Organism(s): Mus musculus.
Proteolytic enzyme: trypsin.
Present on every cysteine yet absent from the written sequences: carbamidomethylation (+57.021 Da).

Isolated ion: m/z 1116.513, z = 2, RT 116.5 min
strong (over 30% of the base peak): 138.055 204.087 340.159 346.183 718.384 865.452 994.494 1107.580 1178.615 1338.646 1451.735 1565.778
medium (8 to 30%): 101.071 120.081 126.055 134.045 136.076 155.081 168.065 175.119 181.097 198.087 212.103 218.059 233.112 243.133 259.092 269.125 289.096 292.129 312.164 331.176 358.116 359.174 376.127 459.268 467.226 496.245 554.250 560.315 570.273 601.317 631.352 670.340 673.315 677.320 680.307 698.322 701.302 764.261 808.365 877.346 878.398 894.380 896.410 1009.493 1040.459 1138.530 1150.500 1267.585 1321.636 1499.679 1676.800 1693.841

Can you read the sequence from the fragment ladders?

Precursor m/z = 1116.513, charge = 2+, neutral mass = 2231.011 Da.

y ladder, starting at 19.018 for water plus a proton, read from the C-terminus:
y1 175.119: +156.101 = R
y3 346.183: +171.064 = a gap, perhaps G + N
y4 459.268: +113.085 = L/I
y5 560.315: +101.047 = T
y6 631.352: +71.037 = A
y7 718.384: +87.032 = S
y8 865.452: +147.068 = F
y9 994.494: +129.042 = E
y10 1107.580: +113.086 = L/I
y11 1178.615: +71.035 = A
y12 1338.646: +160.031 = C(+57.02)
y13 1451.735: +113.089 = L/I
y14 1565.778: +114.043 = N
y15 1693.841: +128.063 = Q
Intact peptide (MH+) less the final y ion: 538.18 = an unread stretch

The b-ion series, read from the N-terminus, with a start of 1.007 (one proton):
b2 218.059: +217.052 = a gap, perhaps C(+57.02) + G
b3 289.096: +71.037 = A
b4 376.127: +87.031 = S
b 894.380: +518.253 = an unread stretch

Between the cleavages of b 376.127 and y 1693.841, by the precursor mass: 163.06 = Y

Result: (217.052 Da)ASYQNLCALEFSATL(171.064 Da)R, incomplete where a mass is shown. I and L are not distinguished.

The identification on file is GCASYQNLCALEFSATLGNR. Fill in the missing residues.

GC(+57.02) weighs 217.052, for the gap of 217.052.
GN weighs 171.064, for the gap of 171.064.
Peptide mass: 2231.010 Da (calculated).

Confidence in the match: secure, 99%
Interpreted peaks: {"101.071": "immonium Q", "120.081": "immonium F", "136.076": "immonium Y", "175.119": "y1+", "218.059": "b2+", "243.133": "int(LE)", "289.096": "b3+", "292.129": "int(YQ)", "346.183": "y3+", "358.116": "b4-H2O+", "376.127": "b4+", "459.268": "y4+", "560.315": "y5+", "631.352": "y6+", "718.384": "y7+", "764.261": "b7-NH3+", "865.452": "y8+", "877.346": "b8-NH3+", "894.380": "b8+", "994.494": "y9+", "1107.580": "y10+", "1178.615": "y11+", "1338.646": "y12+", "1451.735": "y13+", "1565.778": "y14+", "1676.800": "y15-NH3+", "1693.841": "y15+"}